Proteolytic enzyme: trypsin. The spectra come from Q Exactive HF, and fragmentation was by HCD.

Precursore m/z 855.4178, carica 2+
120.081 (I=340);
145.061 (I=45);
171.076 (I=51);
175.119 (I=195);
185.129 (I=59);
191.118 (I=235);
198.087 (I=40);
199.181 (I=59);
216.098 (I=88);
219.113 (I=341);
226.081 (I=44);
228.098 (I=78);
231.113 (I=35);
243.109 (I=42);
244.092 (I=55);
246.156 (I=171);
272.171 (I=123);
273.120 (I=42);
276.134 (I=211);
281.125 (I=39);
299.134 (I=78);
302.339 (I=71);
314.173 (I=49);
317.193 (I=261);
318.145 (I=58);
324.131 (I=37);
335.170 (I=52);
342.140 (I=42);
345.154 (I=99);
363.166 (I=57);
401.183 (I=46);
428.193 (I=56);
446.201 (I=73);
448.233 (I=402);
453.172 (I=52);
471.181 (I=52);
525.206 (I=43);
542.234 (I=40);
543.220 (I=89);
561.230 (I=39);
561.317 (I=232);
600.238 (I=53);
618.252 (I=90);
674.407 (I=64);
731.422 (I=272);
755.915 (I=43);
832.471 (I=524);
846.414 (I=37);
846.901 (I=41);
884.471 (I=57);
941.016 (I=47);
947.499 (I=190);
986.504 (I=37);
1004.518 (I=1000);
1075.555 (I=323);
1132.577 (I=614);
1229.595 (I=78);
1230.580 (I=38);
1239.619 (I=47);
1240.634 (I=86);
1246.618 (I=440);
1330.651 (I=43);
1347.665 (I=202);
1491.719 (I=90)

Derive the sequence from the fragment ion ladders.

Charge 2+ and m/z 855.4178 put the neutral mass of the precursor at 1708.821 Da.

For the y series, read from the C-terminus and start from water plus a proton (19.018):
y1 175.119: +156.101 = R
y2 246.156: +71.037 = A
y3 317.193: +71.037 = A
y4 448.233: +131.040 = M
y5 561.317: +113.084 = L/I
y6 674.407: +113.090 = L/I
y7 731.422: +57.015 = G
y8 832.471: +101.049 = T
y9 947.499: +115.028 = D
y10 1004.518: +57.019 = G
y11 1075.555: +71.037 = A
y12 1132.577: +57.022 = G
y13 1246.618: +114.041 = N
y14 1347.665: +101.047 = T
y16 1491.719: +144.054 = maybe G + S; order not shown
Last y ion to MH+: 218.11 = maybe A + F; order not shown

b series, read from the N-terminus, beginning at a proton (1.007):
b2 219.113: +218.106 = maybe A + F; order not shown
b3 276.134: +57.021 = G
b4 363.166: +87.032 = S

These singly charged ions give only part of the sequence: <218.106>GSTNGAGDTGLLMAAR. Leu and Ile weigh the same, so both are written L.

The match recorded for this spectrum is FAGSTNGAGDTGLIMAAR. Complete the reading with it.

FA weighs 218.106, for the gap of 218.106.
Total: 1708.820 Da calculated, 1708.821 Da from the precursor.

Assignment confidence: confident, 99%
Peak labels: imm(F) = 120.081; internal-GS = 145.061; y1 = 175.119; a2 = 191.118; internal-TN-H2O = 198.087; internal-TN = 216.098; b2 = 219.113; internal-NGA = 243.109; internal-AGD = 244.092; y2 = 246.156; internal-TNG = 273.120; b3 = 276.134; y3 = 317.193; a4 = 335.170; b4-H2O = 345.154; b4 = 363.166; b5-H2O = 446.201; y4 = 448.233; b6-NH3 = 561.230; y5 = 561.317; b7-NH3 = 618.252; y6 = 674.407; y7 = 731.422; y8 = 832.471; parent-H2O++ = 846.414; parent-NH3++ = 846.901; y9 = 947.499; y10-H2O = 986.504; y10 = 1004.518; y11 = 1075.555; y12 = 1132.577; y13-NH3 = 1229.595; y13 = 1246.618; y14-NH3 = 1330.651; y14 = 1347.665; y16 = 1491.719